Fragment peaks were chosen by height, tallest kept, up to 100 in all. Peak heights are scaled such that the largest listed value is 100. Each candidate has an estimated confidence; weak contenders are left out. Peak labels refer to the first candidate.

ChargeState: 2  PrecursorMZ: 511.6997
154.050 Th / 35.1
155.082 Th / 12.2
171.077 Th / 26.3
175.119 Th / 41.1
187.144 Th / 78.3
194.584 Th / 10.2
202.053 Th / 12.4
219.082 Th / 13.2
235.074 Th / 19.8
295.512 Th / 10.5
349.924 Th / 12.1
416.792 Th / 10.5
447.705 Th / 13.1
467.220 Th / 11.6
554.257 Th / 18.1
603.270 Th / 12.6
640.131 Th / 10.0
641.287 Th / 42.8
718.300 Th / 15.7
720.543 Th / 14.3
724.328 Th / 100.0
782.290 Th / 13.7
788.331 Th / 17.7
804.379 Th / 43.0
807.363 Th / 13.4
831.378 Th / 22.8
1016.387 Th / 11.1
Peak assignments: 175.119 is y1, 467.220 is y3, 554.257 is y4, 641.287 is y5, 788.331 is y6, 235.074 is b2, 724.328 is y6-64, 171.077 is b2-64
Candidate: SM(+15.99)M(+15.99)SSYER
Match confidence: confident
Alternatives: none
Mods: oxidation on M2 and oxidation on M3
Molecular formula: C39H63N11O17S2
Calculated mass: 1021.3845 Da
Precursor mass error: +0.4 ppm
Explained intensity: 43%
Bond coverage: 5 of 7
Organism: Homo sapiens
Neutral mass: 1021.385 Da

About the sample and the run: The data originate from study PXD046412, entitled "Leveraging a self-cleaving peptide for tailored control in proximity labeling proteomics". Material from Homo sapiens was analysed. Conditions of this sample: material: cells; extract: streptavidin pull-down of biotinylated proteins. The proteins were cleaved with trypsin. The mass spectrometer was Q Exactive HF. Where isotope peaks gave a fragment's charge, it was converted to its singly charged m/z.